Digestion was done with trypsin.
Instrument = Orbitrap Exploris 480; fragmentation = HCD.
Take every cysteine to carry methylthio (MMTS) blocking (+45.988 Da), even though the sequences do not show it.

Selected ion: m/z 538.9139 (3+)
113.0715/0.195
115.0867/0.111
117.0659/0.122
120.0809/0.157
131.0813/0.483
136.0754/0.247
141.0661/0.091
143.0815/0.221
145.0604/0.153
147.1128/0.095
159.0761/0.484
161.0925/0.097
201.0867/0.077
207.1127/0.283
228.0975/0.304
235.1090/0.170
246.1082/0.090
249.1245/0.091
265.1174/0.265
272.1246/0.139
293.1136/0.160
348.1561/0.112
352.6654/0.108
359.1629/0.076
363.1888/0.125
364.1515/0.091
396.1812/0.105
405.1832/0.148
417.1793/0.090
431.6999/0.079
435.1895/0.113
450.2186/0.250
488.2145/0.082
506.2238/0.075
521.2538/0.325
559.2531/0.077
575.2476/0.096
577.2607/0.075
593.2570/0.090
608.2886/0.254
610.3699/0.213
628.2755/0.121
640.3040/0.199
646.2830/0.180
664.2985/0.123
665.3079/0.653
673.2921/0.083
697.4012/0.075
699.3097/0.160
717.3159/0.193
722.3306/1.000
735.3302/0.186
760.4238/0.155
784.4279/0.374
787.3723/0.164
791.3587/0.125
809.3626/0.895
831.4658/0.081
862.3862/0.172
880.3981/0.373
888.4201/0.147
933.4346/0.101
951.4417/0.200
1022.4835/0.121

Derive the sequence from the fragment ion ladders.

The precursor is at m/z 538.9139, its charge is 3+, and its neutral mass is 1613.720 Da.

y series, reading in from the C-terminus, initial value water plus a proton (19.018):
y1 147.1128: +128.0950 = K
y3 363.1888: +216.0760 = a gap consistent with D + T, or E + S
y4 450.2186: +87.0298 = S
y5 521.2538: +71.0352 = A
y6 608.2886: +87.0348 = S
y7 665.3079: +57.0193 = G
y8 722.3306: +57.0227 = G
y9 809.3626: +87.0320 = S
y10 880.3981: +71.0355 = A
y11 951.4417: +71.0436 = A
y12 1022.4835: +71.0418 = A
From the last y ion to the whole peptide (MH+): 592.24 = a gap, not read here

b series, read from the N-terminus, beginning at a proton (1.007):
b2 159.0761: +158.0688 = a gap consistent with A + S, or G + T
b3 246.1082: +87.0321 = S
b(n) 593.2570: +347.1488 = a gap, not read here
b(n) 664.2985: +71.0415 = A
b(n) 735.3302: +71.0317 = A

From these steps alone: [158.0688 Da]S[347.1488 Da]AAASGGSAS[216.0760 Da]K.

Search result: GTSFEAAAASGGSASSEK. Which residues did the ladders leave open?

The gap of 158.0688 is GT, calculated 158.069.
The gap of 347.1488 is FEA, calculated 347.148.
The gap of 216.0760 is SE, calculated 216.075.
The whole peptide comes to 1613.717 Da, against 1613.720 measured.

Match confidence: 99%
Peak identities: 147.1128 -> y1, 363.1888 -> y3, 450.2186 -> y4, 521.2538 -> y5, 608.2886 -> y6, 665.3079 -> y7, 722.3306 -> y8, 809.3626 -> y9, 405.1832 -> y9²⁺, 880.3981 -> y10, 951.4417 -> y11, 1022.4835 -> y12, 159.0761 -> b2, 246.1082 -> b3, 593.2570 -> b6, 664.2985 -> b7, 735.3302 -> b8, 352.6654 -> y8-H2O²⁺, 791.3587 -> y9-H2O, 396.1812 -> y9-H2O²⁺, 862.3862 -> y10-H2O, 431.6999 -> y10-H2O²⁺, 933.4346 -> y11-H2O, 141.0661 -> b2-H2O, 228.0975 -> b3-H2O, 575.2476 -> b6-H2O, 646.2830 -> b7-H2O, 717.3159 -> b8-H2O, 131.0813 -> a2, 115.0867 -> internal-AA-CO, 117.0659 -> internal-SG-CO, 143.0815 -> internal-AA, 145.0604 -> internal-SG, 201.0867 -> internal-EA, 207.1127 -> internal-SF-CO, 235.1090 -> internal-SF, 272.1246 -> internal-EAA, 348.1561 -> internal-FEA, 364.1515 -> internal-SFE, 435.1895 -> internal-SFEA, 120.0809 -> F immonium